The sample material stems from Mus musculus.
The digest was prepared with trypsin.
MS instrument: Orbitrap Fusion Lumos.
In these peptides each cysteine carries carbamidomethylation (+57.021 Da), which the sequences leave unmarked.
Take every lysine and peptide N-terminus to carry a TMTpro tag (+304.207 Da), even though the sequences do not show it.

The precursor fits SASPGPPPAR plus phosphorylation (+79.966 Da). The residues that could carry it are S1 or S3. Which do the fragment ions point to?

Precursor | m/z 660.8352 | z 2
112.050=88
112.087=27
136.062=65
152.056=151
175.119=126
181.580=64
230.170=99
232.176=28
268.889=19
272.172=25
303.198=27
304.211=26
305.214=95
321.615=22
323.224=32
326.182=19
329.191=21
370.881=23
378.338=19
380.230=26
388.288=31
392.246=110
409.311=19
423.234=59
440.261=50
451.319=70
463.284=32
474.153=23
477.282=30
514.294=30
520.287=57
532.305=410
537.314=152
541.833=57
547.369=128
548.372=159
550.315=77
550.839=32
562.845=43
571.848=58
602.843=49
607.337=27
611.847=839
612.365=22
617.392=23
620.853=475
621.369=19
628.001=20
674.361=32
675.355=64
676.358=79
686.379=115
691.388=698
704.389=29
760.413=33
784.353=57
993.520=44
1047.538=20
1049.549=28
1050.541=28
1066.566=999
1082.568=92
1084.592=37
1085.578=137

S3, not S1, is consistent with b1 at 392.246 and b2 at 463.284. The site is S3, that is, SAS[Phospho]PGPPPAR.

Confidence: secure
Explained peaks: y1 +R = 175.12, y4 +PPA = 440.26, y5 +P = 537.31, y7 +PG = 691.39, b1 +S = 392.25, b2 +A = 463.28, b5 +S[Phospho]PG = 784.35, y3-17 = 326.18, y4-17 = 423.23, y5-17 = 520.29, y7-17 = 674.36, y8-98 = 760.41, b3-98 = 532.31, b5-98 = 686.38, p-98^2+ = 611.85, imm(R-17) = 112.09, cleaved tag = 305.21